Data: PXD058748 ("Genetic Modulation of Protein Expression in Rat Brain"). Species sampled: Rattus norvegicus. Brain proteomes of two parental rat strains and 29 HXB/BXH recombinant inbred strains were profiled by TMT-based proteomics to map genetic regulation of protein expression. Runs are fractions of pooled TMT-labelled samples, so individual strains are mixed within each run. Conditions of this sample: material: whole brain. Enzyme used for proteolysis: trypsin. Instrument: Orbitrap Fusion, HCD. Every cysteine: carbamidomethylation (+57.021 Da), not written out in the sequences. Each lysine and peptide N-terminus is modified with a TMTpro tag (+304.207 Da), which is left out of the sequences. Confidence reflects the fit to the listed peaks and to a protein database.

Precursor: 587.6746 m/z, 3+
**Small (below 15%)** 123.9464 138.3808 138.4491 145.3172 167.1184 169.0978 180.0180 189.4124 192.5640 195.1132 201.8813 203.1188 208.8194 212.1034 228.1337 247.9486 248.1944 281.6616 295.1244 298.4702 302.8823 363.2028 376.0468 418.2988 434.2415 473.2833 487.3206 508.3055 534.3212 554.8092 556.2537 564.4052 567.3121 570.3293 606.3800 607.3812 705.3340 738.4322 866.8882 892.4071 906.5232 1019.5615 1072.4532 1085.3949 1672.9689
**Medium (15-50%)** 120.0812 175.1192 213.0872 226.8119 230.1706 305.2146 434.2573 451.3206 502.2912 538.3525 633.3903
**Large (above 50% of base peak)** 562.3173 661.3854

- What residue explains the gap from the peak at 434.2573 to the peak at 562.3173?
  The spacing comes out at 128.0600. That corresponds to glutamine (Q), residue mass 128.0586.

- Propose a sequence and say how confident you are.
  {"EQVPPPAAESK": "99%"}

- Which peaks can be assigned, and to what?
  * 167.1184 = PP-CO internal
* 169.0978 = PA internal
* 195.1132 = PP internal
* 228.1337 = QV internal
* 305.2146 = whole tag
* 363.2028 = PPPA internal
* 434.2415 = PPPAA internal
* 434.2573 = b1
* 451.3206 = y1
* 502.2912 = y7++
* 534.3212 = a2
* 538.3525 = y2
* 562.3173 = b2
* 633.3903 = a3
* 661.3854 = b3
* 738.4322 = y4
* 906.5232 = y6

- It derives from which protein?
  Transmembrane protein 214 (Tmem214, A1L1L2), residues 72 to 82.

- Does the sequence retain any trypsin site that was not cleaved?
  No missed sites.

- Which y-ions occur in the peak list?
  y1, y2, y4, y6 and y7.